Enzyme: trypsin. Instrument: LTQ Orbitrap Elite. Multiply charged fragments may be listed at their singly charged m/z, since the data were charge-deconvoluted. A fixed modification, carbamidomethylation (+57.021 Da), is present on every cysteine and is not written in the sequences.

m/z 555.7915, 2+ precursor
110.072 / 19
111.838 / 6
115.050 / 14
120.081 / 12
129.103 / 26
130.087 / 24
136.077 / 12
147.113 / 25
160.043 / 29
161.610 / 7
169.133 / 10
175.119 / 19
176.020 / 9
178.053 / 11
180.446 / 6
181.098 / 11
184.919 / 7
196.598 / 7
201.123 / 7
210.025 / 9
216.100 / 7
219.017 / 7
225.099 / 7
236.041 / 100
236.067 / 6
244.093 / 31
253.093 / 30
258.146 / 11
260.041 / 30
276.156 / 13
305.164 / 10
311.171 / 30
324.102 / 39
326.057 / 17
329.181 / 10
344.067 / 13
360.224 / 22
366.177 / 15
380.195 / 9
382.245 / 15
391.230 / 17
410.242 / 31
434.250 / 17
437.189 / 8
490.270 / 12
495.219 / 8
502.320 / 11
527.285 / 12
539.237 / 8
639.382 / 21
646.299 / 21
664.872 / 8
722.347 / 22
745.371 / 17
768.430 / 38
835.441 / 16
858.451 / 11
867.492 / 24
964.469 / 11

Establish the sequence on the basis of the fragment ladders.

The neutral mass calculated from the precursor m/z 555.7915 and charge 2+ is 1109.568 Da.

y series, read from the C-terminus, starting from water plus a proton (19.018):
y1 147.113: +128.095 = K
y2 276.156: +129.043 = E
y4 502.320: +226.164 = a mass that would fit L/I + L/I
y5 639.382: +137.062 = H
y6 768.430: +129.048 = E
y7 867.492: +99.062 = V
Mass difference, last y ion to MH+: 243.08 = possibly D + Q, or E + N, or G + W

b ions: N-terminus first, starting mass one proton (1.007):
b? 115.050: +114.043 = a mass that would fit N, or G + G
b? 244.093: +129.043 = E
b? 722.347: +478.254 = a gap, not read here
b? 835.441: +113.094 = L/I
b? 964.469: +129.028 = E
From the end of the b ladder to the whole peptide (MH+, less water): 128.10 = K

The complement of y 502.320 lies 113.08 from b 722.347: L/I

Putting the steps together: <gap 114.043>EVEHLLEK. This is not a full sequence. L is written for L/I.

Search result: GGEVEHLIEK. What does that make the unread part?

Gap 114.043 -> GG (114.043)
Peptide mass: 1109.572 Da (calculated).

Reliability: confident, 99%
Peak annotations: [(110.072, "Imm-H"), (115.050, "b2"), (129.103, "y1-H2O"), (130.087, "y1-NH3"), (147.113, "y1"), (216.100, "a3"), (244.093, "b3"), (258.146, "y2-H2O"), (276.156, "y2"), (366.177, "internal VEH"), (380.195, "internal EHL"), (434.250, "y7 2+"), (495.219, "internal EVEH"), (502.320, "y4"), (527.285, "y9 2+"), (639.382, "y5"), (722.347, "b7"), (768.430, "y6"), (835.441, "b8"), (867.492, "y7"), (964.469, "b9")]